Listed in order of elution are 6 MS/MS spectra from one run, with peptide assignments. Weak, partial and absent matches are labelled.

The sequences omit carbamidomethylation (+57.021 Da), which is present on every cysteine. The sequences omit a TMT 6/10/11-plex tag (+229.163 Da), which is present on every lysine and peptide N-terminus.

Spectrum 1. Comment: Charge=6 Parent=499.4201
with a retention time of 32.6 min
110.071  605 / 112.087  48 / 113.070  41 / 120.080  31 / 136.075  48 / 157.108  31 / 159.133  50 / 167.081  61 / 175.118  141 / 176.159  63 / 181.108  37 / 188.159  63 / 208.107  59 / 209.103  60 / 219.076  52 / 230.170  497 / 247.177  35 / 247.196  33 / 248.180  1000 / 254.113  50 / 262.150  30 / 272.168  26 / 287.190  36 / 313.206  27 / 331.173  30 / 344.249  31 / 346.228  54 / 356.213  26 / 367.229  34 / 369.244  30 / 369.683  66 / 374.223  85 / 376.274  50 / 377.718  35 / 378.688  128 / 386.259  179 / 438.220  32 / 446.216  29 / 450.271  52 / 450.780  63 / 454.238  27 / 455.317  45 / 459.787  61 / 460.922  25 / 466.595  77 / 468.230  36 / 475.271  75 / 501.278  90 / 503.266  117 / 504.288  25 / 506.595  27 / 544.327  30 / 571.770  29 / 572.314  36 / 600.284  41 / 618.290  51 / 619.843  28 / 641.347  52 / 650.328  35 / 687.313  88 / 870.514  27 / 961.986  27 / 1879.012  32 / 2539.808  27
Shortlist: unidentified

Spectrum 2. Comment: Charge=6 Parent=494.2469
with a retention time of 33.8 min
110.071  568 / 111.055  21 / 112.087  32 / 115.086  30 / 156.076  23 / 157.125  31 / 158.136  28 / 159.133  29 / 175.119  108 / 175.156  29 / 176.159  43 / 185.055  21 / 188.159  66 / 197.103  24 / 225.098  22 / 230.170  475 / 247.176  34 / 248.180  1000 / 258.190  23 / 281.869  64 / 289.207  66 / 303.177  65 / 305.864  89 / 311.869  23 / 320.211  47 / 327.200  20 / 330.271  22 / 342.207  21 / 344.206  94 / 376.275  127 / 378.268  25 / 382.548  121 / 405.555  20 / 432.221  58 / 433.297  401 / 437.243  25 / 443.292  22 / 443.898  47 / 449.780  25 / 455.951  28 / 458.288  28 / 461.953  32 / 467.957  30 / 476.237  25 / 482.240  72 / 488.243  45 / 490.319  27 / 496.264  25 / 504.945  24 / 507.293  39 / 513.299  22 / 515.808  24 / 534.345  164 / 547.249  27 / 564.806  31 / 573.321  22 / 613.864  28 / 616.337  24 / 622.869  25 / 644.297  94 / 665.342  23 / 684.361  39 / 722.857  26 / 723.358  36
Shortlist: none found

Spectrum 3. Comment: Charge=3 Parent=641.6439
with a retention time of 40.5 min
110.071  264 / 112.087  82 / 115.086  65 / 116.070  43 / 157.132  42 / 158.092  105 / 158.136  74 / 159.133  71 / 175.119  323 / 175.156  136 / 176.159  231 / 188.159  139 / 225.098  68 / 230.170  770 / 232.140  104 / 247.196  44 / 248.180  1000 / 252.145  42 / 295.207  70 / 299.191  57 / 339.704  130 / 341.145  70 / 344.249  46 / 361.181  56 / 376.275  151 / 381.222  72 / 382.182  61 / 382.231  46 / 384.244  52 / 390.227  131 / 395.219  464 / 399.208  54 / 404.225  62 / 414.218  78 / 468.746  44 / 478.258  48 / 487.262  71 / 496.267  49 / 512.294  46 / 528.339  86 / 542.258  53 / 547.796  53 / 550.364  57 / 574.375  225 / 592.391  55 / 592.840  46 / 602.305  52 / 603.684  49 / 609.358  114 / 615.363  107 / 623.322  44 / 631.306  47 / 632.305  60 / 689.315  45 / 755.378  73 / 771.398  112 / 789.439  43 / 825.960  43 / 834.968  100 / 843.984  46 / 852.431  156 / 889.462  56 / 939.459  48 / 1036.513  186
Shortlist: not identified

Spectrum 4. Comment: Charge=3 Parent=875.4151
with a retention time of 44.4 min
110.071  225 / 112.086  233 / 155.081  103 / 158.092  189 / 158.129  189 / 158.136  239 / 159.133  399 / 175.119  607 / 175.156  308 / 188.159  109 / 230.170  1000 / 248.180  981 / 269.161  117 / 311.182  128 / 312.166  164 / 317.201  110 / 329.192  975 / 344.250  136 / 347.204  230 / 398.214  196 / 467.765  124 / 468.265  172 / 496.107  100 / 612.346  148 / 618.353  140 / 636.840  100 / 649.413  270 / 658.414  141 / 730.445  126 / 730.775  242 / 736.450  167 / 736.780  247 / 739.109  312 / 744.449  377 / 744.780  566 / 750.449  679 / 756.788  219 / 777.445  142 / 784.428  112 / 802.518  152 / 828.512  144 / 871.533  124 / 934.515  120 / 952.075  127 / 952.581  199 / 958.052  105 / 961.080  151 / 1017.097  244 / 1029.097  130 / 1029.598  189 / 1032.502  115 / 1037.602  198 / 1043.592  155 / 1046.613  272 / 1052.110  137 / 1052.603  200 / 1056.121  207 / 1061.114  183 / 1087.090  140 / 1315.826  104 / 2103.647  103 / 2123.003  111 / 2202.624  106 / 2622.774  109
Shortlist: unknown

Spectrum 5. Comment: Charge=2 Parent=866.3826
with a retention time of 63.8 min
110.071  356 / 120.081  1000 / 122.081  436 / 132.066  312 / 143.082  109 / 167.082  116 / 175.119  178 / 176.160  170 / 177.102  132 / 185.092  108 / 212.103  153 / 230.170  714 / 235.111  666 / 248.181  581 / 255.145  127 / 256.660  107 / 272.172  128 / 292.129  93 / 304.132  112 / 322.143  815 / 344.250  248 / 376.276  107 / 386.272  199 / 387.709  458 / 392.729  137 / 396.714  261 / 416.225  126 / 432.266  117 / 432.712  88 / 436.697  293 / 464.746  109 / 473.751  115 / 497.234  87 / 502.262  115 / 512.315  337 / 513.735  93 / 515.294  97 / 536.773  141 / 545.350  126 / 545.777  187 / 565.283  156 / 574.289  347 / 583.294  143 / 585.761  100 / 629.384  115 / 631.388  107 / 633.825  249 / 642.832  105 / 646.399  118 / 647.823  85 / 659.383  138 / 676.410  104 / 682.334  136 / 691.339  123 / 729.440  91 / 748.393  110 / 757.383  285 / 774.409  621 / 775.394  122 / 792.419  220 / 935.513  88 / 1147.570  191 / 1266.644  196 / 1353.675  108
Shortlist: unassigned

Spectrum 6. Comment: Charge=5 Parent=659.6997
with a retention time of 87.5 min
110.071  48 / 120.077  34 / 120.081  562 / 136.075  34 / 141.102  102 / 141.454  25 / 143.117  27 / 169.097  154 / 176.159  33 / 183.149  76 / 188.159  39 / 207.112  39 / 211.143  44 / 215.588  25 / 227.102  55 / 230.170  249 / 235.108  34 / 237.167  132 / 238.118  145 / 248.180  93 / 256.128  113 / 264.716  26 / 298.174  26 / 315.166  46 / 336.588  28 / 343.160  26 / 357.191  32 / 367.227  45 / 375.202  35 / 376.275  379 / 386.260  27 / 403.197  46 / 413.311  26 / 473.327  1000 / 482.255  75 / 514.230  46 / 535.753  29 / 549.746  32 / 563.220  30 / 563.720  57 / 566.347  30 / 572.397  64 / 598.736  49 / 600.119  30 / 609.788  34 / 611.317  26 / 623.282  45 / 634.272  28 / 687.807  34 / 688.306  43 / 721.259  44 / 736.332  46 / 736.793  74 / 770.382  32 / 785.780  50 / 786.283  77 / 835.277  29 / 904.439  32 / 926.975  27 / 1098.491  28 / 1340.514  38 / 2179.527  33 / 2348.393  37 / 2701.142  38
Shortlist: unassigned

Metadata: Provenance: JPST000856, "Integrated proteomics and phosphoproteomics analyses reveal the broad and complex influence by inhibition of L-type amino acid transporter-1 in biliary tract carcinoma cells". This sample is of Homo sapiens origin. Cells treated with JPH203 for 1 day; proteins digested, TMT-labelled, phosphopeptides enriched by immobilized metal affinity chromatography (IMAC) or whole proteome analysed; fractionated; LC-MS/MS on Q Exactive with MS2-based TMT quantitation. Sample conditions: strain: KKU-100; material: biliary tract cancer cells; extract: IMAC phosphopeptide enrichment. Proteins were digested with trypsin. Analysis was carried out on Q Exactive.